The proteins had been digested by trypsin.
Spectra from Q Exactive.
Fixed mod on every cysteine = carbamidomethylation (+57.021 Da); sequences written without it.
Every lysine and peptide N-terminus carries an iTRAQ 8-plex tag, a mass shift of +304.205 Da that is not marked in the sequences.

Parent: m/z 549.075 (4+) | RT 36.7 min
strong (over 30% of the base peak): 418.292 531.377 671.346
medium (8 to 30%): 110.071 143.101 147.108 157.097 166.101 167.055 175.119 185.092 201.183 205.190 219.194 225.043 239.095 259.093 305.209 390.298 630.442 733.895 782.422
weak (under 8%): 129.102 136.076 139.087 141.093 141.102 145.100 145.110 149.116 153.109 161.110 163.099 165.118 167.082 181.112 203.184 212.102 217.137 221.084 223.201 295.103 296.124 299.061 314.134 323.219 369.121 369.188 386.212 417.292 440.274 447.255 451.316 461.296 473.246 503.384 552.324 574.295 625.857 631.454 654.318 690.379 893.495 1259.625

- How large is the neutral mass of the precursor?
  Multiplying (m/z − 1.00728) by 4 gives a neutral mass of 2192.271 Da.

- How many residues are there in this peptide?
  14 amino acid residues.

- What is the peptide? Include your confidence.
  1) LIVPSEFKPTSPNR [99%]

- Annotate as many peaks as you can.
  418.292  b1
531.377  b2
671.346  y6
782.422  y11 2+
305.209  cleaved tag
175.119  y1
630.442  b3
157.097  int. PS-CO
390.298  a1
733.895  y10 2+
185.092  int. PS
369.188  y3-NH3
654.318  y6-NH3
314.134  int. PSE
167.082  int. PS-H2O
296.124  int. PSE-H2O
503.384  a2
625.857  y8 2+
574.295  y5
386.212  y3
552.324  y7 2+
473.246  y4
893.495  int. PSEFK
212.102  int. PN
690.379  y9 2+

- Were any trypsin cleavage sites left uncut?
  Zero missed sites.